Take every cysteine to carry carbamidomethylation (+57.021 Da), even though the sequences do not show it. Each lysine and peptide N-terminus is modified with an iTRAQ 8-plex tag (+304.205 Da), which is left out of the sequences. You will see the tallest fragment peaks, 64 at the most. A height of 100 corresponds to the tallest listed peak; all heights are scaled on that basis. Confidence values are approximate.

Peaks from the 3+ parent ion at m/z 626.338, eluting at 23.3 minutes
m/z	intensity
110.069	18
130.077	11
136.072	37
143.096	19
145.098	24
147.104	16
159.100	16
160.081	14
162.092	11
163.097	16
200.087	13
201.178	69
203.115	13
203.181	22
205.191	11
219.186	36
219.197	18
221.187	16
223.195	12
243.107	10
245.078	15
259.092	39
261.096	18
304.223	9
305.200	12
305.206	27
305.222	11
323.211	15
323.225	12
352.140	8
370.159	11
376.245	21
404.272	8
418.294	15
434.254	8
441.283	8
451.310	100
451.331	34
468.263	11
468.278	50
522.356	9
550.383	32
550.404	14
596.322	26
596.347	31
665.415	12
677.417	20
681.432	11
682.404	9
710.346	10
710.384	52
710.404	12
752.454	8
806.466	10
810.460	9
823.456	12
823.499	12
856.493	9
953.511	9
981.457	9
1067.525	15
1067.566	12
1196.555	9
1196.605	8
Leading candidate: YQNIEDEMVK
Certainty: 99%
Modified residues: only the fixed ones | Monoisotopic mass: 1875.9862 Da | Cleavages seen: 8 of 9 | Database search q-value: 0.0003
Peak assignments: 451.310: y1; 550.383: y2; 681.432: y3; 810.460: y4; 468.278: b1; 596.322: b2; 710.384: b3; 823.456: b4; 1067.525: b6; 1196.555: b7; 136.072: imm. Y

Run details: Sample organism: Arachis hypogaea. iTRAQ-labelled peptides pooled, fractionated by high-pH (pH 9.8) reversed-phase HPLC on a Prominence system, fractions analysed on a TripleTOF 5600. Sample conditions: run type: fraction series; material: shell; extract: high-pH reversed-phase peptide fraction; itraq channels: mixed treatment conditions. Digestion of the proteins employed trypsin. Instrument = TripleTOF 5600.